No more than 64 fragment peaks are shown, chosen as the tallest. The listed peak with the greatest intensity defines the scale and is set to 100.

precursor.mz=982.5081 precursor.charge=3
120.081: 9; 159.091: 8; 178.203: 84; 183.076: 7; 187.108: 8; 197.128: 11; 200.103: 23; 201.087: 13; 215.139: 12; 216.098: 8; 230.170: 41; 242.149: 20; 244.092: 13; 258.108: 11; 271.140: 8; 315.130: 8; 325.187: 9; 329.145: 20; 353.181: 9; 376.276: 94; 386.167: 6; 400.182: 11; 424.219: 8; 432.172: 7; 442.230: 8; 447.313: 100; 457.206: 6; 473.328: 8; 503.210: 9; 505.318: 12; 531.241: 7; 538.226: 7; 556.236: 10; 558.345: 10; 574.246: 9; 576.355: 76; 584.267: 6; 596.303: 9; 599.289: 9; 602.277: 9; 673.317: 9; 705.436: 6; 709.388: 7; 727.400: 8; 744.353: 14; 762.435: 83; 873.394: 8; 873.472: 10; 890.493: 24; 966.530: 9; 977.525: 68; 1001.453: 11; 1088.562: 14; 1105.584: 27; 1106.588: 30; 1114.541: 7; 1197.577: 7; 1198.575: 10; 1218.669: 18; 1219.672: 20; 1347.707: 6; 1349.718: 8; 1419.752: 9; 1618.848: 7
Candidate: VSTDQAAAEQLTLAQAELQSQWEAK(tmt)
Match probability: 99%
Formula: C124[13C]4H206N33[15N]O45 | Error: +1.5 ppm | Matched intensity: 78% | Bond coverage: 17 of 24 | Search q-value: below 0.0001 | Measured neutral mass: 2944.502 Da
Labelled peaks: imm. W 159.091, internal AE-H2O 183.076, b2+ 187.108, internal LT-H2O 197.128, internal QA 200.103, internal AE 201.087, internal LT 215.139, internal QS 216.098, cleaved tag 230.170, internal QL 242.149, internal DQ 244.092, internal EQ 258.108, internal QAA 271.140, internal DQA 315.130, internal AEQ 329.145, y1+ 376.276, internal DQAA 386.167, internal AAEQ 400.182, internal STDQ 432.172, internal AEQL 442.230, y2+ 447.313, b5+ 531.241, y3-H2O+ 558.345, y3+ 576.355, b6-H2O+ 584.267, b6+ 602.277, b7+ 673.317, b8+ 744.353, y4+ 762.435, b9+ 873.394, y5-NH3+ 873.472, y5+ 890.493, y6+ 977.525, b10+ 1001.453, y7-NH3+ 1088.562, y7+ 1105.584, y7+ isotope 1106.588, b11+ 1114.541, b12-H2O+ 1197.577, b12-H2O+ isotope 1198.575, y8+ 1218.669, y8+ isotope 1219.672, y9+ 1347.707

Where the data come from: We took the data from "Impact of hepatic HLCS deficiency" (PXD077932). This sample is of Mus musculus origin. Sample details: run type: fraction series; material: liver; genotype: Hlcs floxed; time: 24 h fasted; tmt mix: eGFP-injected control and iCre-injected Hlcs liver knockout; fraction: 17. The proteins were cleaved with trypsin. Instrument: Orbitrap Fusion Lumos; fragmentation: HCD.